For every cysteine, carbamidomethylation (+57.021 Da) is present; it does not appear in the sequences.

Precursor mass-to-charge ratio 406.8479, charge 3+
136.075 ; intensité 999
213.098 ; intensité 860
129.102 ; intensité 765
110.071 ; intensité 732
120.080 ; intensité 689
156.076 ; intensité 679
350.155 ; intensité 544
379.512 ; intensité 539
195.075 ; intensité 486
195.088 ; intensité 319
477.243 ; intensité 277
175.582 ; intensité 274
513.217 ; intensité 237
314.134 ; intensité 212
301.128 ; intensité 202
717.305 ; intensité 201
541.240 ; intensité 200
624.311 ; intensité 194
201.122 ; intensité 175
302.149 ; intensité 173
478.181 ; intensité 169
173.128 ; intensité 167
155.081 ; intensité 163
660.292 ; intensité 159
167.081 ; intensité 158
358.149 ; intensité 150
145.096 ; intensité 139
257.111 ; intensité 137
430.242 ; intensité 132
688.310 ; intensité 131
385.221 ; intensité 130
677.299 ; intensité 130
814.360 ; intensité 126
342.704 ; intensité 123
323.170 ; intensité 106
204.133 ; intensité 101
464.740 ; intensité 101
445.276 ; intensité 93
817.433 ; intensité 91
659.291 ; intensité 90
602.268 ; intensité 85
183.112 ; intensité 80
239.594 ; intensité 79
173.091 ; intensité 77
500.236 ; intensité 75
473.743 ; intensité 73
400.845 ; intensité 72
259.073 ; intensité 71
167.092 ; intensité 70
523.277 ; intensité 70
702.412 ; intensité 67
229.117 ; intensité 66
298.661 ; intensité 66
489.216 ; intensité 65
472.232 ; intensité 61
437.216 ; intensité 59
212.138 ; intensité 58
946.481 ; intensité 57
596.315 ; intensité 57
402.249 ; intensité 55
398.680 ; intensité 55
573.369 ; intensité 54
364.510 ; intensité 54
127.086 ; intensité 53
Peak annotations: 110.071 [immonium H], 120.080 [immonium F], 127.086 [internal PG-CO], 136.075 [immonium Y], 155.081 [internal PG], 156.076 [y1], 175.582 [y3²⁺], 195.088 [y2-H2O], 213.098 [y2], 257.111 [y4²⁺], 259.073 [b2-H2O], 301.128 [internal YH], 302.149 [internal PGF], 350.155 [y3], 358.149 [internal YHG], 400.845 [precursor-H2O³⁺], 430.242 [internal KPGF], 513.217 [y4], 541.240 [b5-H2O], 602.268 [internal PGFYH], 659.291 [internal PGFYHG], 660.292 [y5], 688.310 [b6-H2O], 717.305 [y6], 814.360 [y7]
Possible peptides:
1) EM[Oxidation]KPGFYHGH (very high)
Modifications: oxidation on M2; Bonds covered: 7 of 9; From protein: Heparan sulfate 2-O-sulfotransferase 1 (HS2ST1, Q7LGA3)

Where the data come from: The specimen is from Homo sapiens. Fragmented using HCD.